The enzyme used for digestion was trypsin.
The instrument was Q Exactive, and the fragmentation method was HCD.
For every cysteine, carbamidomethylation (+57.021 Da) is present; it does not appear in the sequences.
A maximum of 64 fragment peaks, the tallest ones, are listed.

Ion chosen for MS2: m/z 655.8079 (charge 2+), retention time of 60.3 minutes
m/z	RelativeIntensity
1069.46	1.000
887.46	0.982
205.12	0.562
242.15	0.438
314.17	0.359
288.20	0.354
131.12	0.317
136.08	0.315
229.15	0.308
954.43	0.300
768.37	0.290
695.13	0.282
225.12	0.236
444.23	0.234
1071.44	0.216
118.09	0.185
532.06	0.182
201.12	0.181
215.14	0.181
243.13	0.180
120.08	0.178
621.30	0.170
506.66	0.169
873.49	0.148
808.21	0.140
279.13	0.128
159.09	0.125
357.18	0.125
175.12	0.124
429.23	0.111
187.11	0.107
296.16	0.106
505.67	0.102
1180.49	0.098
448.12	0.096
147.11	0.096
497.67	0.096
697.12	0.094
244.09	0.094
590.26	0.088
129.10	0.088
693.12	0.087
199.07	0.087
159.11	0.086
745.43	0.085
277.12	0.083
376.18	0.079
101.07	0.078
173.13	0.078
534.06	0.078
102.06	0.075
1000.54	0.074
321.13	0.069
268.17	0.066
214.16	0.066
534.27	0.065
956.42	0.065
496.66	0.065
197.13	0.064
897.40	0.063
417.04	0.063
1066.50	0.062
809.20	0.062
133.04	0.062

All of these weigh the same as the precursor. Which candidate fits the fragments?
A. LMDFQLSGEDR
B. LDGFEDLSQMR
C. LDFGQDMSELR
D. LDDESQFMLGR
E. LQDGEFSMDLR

E, peptide LQDGEFSMDLR. Count of matched b and y ions: 1 for A, 1 for B, 3 for C, 1 for D and 10 for E.

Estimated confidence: near certain
Peak assignments:
m/z 101.07: imm(Q)
m/z 102.06: imm(E)
m/z 120.08: imm(F)
m/z 175.12: y1
m/z 214.16: a2
m/z 225.12: b2-NH3
m/z 242.15: b2
m/z 288.20: y2
m/z 357.18: b3
m/z 534.27: y4
m/z 590.26: y10-H2O++
m/z 621.30: y5
m/z 768.37: y6
m/z 897.40: y7
m/z 954.43: y8
m/z 1069.46: y9
m/z 1180.49: y10-NH3